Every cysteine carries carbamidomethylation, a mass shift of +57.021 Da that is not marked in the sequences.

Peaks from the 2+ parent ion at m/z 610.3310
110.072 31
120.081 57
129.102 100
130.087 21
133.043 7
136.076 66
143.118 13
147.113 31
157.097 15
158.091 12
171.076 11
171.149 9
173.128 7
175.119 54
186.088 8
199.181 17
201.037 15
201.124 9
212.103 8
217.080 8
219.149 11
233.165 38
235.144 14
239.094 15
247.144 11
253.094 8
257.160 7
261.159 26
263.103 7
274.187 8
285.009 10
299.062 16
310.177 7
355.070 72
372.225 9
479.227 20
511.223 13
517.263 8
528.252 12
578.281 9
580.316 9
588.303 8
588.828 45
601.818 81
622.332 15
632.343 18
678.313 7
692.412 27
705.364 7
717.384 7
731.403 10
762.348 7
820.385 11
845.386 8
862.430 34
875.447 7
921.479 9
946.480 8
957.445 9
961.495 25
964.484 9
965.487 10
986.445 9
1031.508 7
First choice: [Carbamyl]-RVNDYALAVR
Match confidence: moderate
Not ruled out: none
Peak assignments: {"136.076": "Y immonium", "158.091": "y1-NH3", "175.119": "y1", "257.160": "y2-NH3", "274.187": "y2", "511.223": "b4-NH3", "528.252": "b4", "601.818": "p-NH3++", "692.412": "y6", "762.348": "b6", "875.447": "b7", "921.479": "y8", "946.480": "b8"}

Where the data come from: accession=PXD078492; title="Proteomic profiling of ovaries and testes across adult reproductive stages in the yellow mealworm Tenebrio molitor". Taxon: Tenebrio molitor. Sample conditions: material: ovary; time: 1 days post-eclosion. The digest was prepared with trypsin. Acquisition details: instrument Q Exactive HF, fragmentation HCD.